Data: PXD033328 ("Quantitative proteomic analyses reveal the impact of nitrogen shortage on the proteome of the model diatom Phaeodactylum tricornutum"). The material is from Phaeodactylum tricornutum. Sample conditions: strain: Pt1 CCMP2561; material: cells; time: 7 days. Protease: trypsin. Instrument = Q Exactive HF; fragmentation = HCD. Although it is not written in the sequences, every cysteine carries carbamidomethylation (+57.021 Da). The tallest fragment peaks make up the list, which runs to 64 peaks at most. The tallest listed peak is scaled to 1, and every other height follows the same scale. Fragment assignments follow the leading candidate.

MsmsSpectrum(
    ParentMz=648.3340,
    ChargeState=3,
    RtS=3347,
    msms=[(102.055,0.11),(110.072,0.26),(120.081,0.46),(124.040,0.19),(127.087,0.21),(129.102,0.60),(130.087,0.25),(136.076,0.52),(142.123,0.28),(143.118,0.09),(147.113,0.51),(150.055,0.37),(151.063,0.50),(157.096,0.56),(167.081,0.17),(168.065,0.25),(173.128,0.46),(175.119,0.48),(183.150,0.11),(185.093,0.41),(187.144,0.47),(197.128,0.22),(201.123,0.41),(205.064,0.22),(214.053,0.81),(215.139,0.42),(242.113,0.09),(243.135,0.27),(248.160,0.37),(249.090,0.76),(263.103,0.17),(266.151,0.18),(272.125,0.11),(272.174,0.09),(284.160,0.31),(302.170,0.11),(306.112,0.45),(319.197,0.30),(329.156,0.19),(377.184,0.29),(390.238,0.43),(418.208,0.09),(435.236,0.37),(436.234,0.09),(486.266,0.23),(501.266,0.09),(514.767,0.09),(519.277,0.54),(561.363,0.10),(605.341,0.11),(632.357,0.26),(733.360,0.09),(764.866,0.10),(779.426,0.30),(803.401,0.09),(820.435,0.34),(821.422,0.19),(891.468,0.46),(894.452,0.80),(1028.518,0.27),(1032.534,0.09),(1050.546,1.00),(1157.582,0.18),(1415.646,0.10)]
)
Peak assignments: 136.076 is imm. Y, 175.119 is y1, 187.144 is a2, 891.468 is y8, 215.139 is b2, 435.236 is y3, 820.435 is y7, 284.160 is b3-H2O, 1028.518 is y9, 110.072 is imm. H, 197.128 is b2-H2O, 821.422 is y14²⁺, 1157.582 is y10, 266.151 is y4-NH3²⁺, 302.170 is b3, 605.341 is y5, 102.055 is imm. E, 1415.646 is y12, 764.866 is y13²⁺, 803.401 is b15²⁺, 418.208 is y3-NH3, 514.767 is y9²⁺
Possible identities:
1. ITSILEEEHANTGLPYR (confidence 99%)
Molecular formula: C85H135N23O29 | Precursor mass error: +0.3 ppm | Share of listed intensity explained: 28% | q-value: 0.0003 | Protein: Phospholipase/carboxylesterase/thioesterase domain-containing protein (PTTT1_LOCUS18482, A0A8J9X2Q3) | Protein positions: 56-72 | Species: Phaeodactylum tricornutum